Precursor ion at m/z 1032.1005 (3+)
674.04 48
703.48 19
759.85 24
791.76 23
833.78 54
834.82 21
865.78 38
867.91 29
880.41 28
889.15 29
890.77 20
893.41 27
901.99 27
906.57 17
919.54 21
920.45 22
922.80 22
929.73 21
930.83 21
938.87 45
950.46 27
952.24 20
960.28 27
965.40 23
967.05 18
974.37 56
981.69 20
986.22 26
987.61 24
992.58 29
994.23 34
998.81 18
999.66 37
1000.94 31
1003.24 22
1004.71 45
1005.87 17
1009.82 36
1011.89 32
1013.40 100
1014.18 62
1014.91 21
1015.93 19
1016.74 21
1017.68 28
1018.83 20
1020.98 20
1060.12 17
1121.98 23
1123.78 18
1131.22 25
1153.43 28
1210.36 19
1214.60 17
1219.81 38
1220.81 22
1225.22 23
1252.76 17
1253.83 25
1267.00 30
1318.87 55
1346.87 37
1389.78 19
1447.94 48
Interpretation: NADPFSASEGTAAVEEGDPANGSEEAEEEGK, 0.90
Mods: none
Molecular formula: C125H188N34O58
Error: -0.3 ppm
Backbone bonds with an ion: 13 of 30
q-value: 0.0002
Taxon: Selaginella moellendorffii
Neutral mass: 3093.280 Da
Order not shown by the fragments: N1-A7, E16-D18, P19-S23, E25-A26, E27-K31
Peak labels: y13^2 at 674.04, b7 at 703.48, y7 at 791.76, y17^2 at 889.15, b9 at 919.54, y8 at 920.45, y18^2 at 938.87, y19^2 at 974.37, y20^2 at 1009.82, y21^2 at 1060.12, y23^2 at 1153.43, b13 at 1219.81, b13 iso1 at 1220.81, b26^2 at 1252.76, b14 at 1318.87, y13 at 1346.87, b15 at 1447.94

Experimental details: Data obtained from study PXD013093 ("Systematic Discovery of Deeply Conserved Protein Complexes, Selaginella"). The sample analysed here came from Selaginella moellendorffii. For digestion, trypsin was used. Spectra were acquired on Orbitrap Fusion Lumos. Low-resolution MS/MS; allow 0.5 m/z on fragment masses.